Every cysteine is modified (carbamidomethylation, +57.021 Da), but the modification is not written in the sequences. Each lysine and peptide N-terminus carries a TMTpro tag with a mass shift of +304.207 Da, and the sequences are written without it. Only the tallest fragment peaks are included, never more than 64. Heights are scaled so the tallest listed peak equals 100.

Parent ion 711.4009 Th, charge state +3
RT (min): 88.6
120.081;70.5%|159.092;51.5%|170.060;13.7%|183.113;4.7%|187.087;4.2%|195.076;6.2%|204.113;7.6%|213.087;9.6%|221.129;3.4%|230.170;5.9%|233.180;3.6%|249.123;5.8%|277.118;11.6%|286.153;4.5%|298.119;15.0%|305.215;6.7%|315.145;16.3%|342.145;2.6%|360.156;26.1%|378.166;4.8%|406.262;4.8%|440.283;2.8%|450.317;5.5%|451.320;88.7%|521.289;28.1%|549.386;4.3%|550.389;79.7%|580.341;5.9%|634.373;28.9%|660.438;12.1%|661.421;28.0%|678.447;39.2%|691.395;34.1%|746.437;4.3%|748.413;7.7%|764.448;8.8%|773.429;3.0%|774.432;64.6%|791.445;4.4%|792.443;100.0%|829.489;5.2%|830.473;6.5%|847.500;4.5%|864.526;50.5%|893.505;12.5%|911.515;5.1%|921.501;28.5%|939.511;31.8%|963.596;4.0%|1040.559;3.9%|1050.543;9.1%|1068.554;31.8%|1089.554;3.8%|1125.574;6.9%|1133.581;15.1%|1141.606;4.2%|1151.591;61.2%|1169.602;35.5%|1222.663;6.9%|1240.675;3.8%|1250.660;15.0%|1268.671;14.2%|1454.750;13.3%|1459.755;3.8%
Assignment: TDIGTFETVWQVK
ID confidence: confident, 99%
Molecular formula: C86[13C]14H156N18[15N]4O28; Calculated mass: 2131.1811 Da; Precursor error: -0.1 ppm; Intensity explained: 86%; Cleavages seen: 12 of 12; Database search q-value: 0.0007
Ions assigned:
120.081;70.5% <imm(F)>|159.092;51.5% <imm(W)>|170.060;13.7% <?>|183.113;4.7% <?>|187.087;4.2% <?>|195.076;6.2% <?>|204.113;7.6% <?>|213.087;9.6% <?>|221.129;3.4% <int(TF-CO)>|230.170;5.9% <?>|233.180;3.6% <?>|249.123;5.8% <int(TF)>|277.118;11.6% <int(FE)>|286.153;4.5% <int(VW)>|298.119;15.0% <?>|305.215;6.7% <cleaved tag>|315.145;16.3% <int(WQ)>|342.145;2.6% <?>|360.156;26.1% <int(TFE-H2O)>|378.166;4.8% <int(TFE)>|406.262;4.8% <b1>|440.283;2.8% <?>|450.317;5.5% <?>|451.320;88.7% <y1>|521.289;28.1% <b2>|549.386;4.3% <?>|550.389;79.7% <y2>|580.341;5.9% <?>|634.373;28.9% <b3>|660.438;12.1% <y3-H2O>|661.421;28.0% <y3-NH3>|678.447;39.2% <y3>|691.395;34.1% <b4>|746.437;4.3% <?>|748.413;7.7% <?>|764.448;8.8% <a5>|773.429;3.0% <?>|774.432;64.6% <b5-H2O>|791.445;4.4% <?>|792.443;100.0% <b5>|829.489;5.2% <?>|830.473;6.5% <?>|847.500;4.5% <y4-NH3>|864.526;50.5% <y4>|893.505;12.5% <?>|911.515;5.1% <a6>|921.501;28.5% <b6-H2O>|939.511;31.8% <b6>|963.596;4.0% <y5>|1040.559;3.9% <a7>|1050.543;9.1% <b7-H2O>|1068.554;31.8% <b7>|1089.554;3.8% <?>|1125.574;6.9% <?>|1133.581;15.1% <?>|1141.606;4.2% <a8>|1151.591;61.2% <b8-H2O>|1169.602;35.5% <b8>|1222.663;6.9% <?>|1240.675;3.8% <a9>|1250.660;15.0% <b9-H2O>|1268.671;14.2% <b9>|1454.750;13.3% <b10>|1459.755;3.8% <?>

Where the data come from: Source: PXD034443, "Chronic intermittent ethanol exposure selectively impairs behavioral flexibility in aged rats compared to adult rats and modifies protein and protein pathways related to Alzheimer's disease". The sample was obtained from Rattus norvegicus. Sample details: material: hippocampus; time: aged (70 weeks old at start); tmt mix: ethanol gavage and water gavage rats; fraction: 7. For digestion, trypsin was used. The experiment used Q Exactive HF as its mass spectrometer.